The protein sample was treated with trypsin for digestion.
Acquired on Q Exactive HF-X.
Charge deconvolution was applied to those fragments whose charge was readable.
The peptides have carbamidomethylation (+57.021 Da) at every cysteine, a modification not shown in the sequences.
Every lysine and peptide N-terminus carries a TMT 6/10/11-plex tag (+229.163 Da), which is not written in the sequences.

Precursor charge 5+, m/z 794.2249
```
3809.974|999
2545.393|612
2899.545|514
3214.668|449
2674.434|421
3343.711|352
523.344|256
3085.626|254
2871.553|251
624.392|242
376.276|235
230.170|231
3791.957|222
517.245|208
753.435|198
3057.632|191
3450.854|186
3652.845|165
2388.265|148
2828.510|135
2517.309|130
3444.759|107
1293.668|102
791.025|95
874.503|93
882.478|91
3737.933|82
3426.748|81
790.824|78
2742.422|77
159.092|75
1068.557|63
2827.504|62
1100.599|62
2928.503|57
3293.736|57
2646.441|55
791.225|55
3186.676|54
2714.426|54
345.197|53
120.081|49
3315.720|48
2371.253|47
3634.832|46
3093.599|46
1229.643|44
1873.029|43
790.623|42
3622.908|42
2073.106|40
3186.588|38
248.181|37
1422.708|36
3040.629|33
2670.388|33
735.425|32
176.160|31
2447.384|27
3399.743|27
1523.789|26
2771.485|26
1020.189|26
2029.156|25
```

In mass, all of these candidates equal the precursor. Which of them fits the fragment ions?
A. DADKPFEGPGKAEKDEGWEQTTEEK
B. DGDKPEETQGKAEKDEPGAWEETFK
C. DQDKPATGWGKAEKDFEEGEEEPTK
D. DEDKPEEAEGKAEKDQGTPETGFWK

B
Matched ions (b and y): 3 for A, 27 for B, 3 for C and 3 for D.

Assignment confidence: almost certain
Labelled peaks: {"2545.393": "b15", "2899.545": "b19", "3214.668": "b21", "2674.434": "b16", "3343.711": "b22", "523.344": "y2", "3085.626": "b20", "2871.553": "a19", "624.392": "y3", "376.276": "y1", "230.170": "whole tag", "517.245": "b3", "753.435": "y4", "3057.632": "a20", "3450.854": "y22", "2828.510": "b18", "3444.759": "b23", "1293.668": "y9", "791.025": "prec-NH3(5+) 13C", "874.503": "b4", "882.478": "y5", "3426.748": "b23-H2O", "790.824": "prec-NH3(5+)", "159.092": "imm. W", "1068.557": "y6", "1100.599": "b6", "2646.441": "a16", "791.225": "prec-NH3(5+) 13C2", "3186.676": "a21", "345.197": "b1", "120.081": "imm. F", "3315.720": "a22", "3093.599": "y21", "1229.643": "b7", "1873.029": "b11", "790.623": "prec-H2O(5+)", "3622.908": "y24", "2073.106": "b13", "1422.708": "y10", "735.425": "y4-H2O", "2771.485": "b17"}